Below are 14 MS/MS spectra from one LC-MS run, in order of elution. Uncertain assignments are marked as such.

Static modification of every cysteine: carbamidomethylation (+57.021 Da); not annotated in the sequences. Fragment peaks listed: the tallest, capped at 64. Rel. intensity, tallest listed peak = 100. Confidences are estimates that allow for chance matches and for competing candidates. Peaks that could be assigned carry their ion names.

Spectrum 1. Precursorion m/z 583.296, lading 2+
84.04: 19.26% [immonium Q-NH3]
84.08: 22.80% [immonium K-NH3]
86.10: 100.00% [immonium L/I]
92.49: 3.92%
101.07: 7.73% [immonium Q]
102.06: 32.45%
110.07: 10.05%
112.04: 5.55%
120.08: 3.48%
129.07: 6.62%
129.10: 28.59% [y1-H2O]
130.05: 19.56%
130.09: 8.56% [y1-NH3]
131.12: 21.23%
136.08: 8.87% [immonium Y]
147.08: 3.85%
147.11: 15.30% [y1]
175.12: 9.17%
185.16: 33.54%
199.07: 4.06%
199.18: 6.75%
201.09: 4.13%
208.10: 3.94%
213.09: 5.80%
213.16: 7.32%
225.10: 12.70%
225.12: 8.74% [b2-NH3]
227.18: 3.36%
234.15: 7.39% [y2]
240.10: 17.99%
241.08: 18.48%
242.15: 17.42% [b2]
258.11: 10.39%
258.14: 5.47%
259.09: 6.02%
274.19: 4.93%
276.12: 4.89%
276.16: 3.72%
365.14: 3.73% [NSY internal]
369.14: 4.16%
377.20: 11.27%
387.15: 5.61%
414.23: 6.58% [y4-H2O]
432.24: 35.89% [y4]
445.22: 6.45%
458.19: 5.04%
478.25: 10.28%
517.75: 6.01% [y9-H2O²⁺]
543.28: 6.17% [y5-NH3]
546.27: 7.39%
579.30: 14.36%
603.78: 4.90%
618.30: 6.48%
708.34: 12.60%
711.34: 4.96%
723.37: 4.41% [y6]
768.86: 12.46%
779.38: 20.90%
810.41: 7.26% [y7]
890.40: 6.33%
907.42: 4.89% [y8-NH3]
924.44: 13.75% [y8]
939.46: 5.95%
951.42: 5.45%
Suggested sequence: LQNSYQPTSK
Confidence: very strong
Theoretical neutral mass: 1164.5775 Da

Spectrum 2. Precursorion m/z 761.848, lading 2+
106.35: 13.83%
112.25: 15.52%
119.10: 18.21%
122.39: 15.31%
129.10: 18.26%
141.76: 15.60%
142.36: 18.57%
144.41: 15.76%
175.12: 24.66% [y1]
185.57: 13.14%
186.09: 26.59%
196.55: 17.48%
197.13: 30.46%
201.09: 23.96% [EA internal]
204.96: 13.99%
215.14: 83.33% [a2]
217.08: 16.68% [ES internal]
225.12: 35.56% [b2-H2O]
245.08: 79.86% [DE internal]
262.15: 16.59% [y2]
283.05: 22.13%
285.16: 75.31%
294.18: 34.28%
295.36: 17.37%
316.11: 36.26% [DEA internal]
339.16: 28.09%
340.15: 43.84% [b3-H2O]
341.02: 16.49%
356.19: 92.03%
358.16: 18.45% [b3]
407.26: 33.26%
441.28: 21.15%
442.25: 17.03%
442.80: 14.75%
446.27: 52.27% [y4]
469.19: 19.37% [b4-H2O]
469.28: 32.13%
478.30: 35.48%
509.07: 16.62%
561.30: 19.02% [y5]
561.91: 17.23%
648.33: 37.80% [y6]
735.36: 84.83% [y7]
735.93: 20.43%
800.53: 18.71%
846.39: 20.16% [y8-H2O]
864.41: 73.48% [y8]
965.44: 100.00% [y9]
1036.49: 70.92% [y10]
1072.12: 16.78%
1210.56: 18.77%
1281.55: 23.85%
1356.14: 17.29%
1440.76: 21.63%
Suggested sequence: ELDEATESSDALSR
Confidence: very strong
Theoretical neutral mass: 1521.6795 Da

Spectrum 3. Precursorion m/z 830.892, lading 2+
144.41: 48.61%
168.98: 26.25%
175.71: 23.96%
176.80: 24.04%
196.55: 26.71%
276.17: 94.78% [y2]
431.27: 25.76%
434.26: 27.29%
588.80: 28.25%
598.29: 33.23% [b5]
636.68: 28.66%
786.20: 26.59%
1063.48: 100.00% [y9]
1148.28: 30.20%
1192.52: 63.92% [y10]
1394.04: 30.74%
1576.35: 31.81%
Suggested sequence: FAIHEALCDNVDTR
Confidence: weak

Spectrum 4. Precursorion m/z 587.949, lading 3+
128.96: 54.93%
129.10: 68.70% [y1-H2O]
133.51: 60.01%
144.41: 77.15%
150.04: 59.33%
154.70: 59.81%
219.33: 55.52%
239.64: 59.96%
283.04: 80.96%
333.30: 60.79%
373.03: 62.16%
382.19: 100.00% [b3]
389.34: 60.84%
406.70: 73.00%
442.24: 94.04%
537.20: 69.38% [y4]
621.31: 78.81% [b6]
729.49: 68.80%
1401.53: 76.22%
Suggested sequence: IHMPAALTYNLCDDK
Confidence: weak

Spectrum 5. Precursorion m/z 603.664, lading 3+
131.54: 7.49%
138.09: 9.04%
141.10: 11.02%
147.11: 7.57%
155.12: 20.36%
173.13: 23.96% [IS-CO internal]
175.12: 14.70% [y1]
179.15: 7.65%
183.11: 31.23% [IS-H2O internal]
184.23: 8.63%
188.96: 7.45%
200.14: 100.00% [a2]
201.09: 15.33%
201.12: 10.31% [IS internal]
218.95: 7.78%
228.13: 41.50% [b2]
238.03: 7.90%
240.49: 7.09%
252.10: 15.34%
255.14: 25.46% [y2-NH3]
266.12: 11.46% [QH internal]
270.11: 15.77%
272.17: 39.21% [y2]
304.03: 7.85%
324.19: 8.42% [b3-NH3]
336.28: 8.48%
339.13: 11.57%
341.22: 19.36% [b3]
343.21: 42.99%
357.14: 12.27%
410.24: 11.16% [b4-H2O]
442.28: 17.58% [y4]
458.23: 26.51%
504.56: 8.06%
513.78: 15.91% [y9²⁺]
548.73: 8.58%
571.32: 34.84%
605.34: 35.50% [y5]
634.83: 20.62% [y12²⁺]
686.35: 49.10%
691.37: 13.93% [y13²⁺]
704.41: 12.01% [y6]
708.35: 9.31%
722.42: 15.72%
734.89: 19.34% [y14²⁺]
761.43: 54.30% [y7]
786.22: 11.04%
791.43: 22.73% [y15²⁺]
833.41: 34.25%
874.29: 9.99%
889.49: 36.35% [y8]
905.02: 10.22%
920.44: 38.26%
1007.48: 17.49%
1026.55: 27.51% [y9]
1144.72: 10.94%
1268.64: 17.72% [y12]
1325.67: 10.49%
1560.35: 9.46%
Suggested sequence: NLISIGGQHQGVYGLPR
Confidence: very strong
Theoretical neutral mass: 1807.9693 Da

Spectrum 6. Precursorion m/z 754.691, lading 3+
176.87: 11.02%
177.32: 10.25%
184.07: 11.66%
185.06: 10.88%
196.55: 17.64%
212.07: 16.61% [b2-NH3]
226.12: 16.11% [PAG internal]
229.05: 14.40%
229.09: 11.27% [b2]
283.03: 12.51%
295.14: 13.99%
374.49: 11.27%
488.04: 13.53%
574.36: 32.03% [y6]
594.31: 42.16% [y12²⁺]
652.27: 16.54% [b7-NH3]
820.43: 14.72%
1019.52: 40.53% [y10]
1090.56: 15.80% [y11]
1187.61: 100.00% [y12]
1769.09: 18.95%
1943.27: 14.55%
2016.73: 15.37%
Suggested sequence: NNPTNAGFCVPAGDCLGTGVLK
Confidence: weak

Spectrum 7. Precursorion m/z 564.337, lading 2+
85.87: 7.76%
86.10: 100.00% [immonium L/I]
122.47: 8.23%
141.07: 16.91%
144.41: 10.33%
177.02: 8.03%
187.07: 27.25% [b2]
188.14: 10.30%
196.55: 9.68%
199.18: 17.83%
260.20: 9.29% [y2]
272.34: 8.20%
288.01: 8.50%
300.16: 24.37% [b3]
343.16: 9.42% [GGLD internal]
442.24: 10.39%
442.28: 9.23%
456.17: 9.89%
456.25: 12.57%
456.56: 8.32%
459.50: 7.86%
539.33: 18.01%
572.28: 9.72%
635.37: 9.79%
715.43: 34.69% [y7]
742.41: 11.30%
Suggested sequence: GELIGGLDIIK
Confidence: strong
Theoretical neutral mass: 1126.6598 Da

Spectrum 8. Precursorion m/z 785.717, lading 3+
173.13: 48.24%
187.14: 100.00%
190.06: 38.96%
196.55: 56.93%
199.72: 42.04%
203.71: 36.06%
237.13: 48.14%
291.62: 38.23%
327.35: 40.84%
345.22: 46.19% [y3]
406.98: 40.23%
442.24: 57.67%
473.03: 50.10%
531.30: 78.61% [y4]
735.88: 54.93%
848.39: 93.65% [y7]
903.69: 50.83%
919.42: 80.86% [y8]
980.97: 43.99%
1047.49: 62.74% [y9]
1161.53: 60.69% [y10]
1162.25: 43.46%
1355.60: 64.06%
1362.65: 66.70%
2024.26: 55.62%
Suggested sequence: ESLNSNIVHSINQASDDWGIR
Confidence: strong
Theoretical neutral mass: 2354.1251 Da

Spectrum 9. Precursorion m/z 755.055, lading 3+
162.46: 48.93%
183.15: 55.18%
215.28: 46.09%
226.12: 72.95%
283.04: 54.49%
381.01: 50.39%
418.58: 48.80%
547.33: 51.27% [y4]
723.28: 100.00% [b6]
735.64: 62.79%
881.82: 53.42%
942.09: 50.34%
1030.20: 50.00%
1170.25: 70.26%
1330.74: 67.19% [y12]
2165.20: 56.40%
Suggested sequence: HNPVDCPIPQSSASILTWLK
Confidence: weak

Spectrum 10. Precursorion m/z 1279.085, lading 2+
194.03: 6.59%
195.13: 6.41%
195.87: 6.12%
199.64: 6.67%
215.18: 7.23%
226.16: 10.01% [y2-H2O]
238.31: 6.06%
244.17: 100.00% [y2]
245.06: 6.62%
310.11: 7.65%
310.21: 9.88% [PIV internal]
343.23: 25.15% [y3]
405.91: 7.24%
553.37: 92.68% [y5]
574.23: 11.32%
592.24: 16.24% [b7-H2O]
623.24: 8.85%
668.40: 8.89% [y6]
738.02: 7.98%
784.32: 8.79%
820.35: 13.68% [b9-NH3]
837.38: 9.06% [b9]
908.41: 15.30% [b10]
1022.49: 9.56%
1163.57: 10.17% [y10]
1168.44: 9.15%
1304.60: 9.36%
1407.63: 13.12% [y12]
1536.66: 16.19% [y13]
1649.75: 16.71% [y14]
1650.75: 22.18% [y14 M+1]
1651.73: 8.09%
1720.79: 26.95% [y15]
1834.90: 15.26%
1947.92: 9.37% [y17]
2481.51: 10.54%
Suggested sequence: GGSGSTYNLALEEDCMFGDPIVPK
Confidence: strong
Theoretical neutral mass: 2556.1512 Da

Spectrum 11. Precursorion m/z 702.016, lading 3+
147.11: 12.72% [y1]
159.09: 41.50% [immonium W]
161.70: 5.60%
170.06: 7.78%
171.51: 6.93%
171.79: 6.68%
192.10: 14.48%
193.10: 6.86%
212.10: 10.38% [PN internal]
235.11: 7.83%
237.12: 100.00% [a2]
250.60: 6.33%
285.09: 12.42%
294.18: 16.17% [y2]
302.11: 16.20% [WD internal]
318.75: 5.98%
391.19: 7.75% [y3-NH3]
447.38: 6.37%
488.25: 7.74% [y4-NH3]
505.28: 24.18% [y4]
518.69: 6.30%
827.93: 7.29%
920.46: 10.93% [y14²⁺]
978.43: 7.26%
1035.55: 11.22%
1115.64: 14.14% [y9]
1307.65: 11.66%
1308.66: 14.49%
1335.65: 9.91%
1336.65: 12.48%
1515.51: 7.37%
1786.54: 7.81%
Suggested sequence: TYWDFEFPRPFLPNFK
Confidence: strong
Theoretical neutral mass: 2103.0254 Da

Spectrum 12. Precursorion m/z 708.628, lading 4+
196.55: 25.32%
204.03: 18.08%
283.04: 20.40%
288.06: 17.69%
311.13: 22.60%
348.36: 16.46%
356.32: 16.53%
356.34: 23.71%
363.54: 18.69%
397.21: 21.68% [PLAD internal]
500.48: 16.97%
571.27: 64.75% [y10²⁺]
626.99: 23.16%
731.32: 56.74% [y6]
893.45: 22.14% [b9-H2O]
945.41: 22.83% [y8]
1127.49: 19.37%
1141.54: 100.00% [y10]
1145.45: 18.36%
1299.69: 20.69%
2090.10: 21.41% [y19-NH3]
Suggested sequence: LWTGGPLADILQQALLPVVDHATCSR
Confidence: weak

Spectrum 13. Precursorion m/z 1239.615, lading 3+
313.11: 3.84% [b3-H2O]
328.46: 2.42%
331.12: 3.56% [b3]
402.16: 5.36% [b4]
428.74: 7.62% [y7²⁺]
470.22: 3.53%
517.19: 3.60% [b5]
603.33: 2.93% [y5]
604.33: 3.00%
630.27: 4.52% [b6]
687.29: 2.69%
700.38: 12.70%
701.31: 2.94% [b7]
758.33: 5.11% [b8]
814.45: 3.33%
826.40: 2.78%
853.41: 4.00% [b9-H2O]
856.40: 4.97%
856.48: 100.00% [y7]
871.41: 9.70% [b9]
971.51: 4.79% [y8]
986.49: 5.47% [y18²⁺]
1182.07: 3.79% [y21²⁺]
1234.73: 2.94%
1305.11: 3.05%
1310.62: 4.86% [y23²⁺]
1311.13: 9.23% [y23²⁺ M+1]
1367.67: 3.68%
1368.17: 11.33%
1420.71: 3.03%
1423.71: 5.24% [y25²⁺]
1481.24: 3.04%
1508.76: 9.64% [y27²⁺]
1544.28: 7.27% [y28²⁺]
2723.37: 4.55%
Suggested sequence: DTNADLAGLLLEQIYDNAMITAGLNDDPRPMISR
Confidence: strong
Theoretical neutral mass: 3715.8186 Da

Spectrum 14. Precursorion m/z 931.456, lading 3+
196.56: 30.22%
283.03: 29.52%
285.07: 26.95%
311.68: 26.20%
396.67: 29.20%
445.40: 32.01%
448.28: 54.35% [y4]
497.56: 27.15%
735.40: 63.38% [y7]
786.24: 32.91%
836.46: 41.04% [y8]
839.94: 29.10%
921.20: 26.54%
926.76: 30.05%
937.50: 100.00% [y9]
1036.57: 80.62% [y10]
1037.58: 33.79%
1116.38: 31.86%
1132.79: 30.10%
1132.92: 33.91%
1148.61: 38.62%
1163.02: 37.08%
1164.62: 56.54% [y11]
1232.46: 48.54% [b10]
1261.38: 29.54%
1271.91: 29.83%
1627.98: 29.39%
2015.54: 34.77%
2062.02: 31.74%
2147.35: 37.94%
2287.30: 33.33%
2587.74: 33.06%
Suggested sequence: EAMFDCYDTVLAVLQVTTGVMSTLK
Confidence: strong
Theoretical neutral mass: 2791.3482 Da

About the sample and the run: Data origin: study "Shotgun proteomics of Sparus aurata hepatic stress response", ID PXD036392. Organism: Sparus aurata. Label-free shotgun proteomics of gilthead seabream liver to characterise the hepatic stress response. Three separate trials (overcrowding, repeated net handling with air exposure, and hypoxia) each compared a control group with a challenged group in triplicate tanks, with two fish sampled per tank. Experimental condition: material: liver; trial: net handling; time: 45 days. Digestion enzyme: trypsin. The instrument used was Q Exactive.